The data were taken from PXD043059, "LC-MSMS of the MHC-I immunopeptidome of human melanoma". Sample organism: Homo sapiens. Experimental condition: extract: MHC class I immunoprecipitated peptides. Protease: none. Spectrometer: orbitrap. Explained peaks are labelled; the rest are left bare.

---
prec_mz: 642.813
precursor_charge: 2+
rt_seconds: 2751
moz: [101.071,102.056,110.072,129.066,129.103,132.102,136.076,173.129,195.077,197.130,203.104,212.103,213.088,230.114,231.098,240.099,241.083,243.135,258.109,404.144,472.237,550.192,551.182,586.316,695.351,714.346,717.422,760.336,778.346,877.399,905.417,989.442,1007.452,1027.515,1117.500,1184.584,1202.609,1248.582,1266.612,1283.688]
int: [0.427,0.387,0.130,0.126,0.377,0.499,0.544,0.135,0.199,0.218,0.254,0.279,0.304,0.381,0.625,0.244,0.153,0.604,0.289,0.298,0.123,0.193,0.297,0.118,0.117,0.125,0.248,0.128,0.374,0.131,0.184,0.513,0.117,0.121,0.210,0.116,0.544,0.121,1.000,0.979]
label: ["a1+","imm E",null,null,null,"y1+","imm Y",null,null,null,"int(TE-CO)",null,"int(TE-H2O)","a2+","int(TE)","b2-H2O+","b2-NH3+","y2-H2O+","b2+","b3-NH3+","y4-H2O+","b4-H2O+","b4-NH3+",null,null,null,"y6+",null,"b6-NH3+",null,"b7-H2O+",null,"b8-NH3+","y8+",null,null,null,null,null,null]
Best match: QEYM[Oxidation]KVQTEI
Confidence: 90%
Not ruled out: nothing close
Formula: C55H89N13O20S
Calculated monoisotopic mass: 1283.6068 Da
Share of listed intensity explained: 54%
Bond coverage: 3 of 9
Protein: Mitogen-activated protein kinase kinase kinase 7 (MAP3K7, O43318)
Protein positions: 531-540
Species: Homo sapiens
Neutral mass: 1283.611 Da
Residues the ladder does not order: Q1-E2, Y3-M4, K5-E9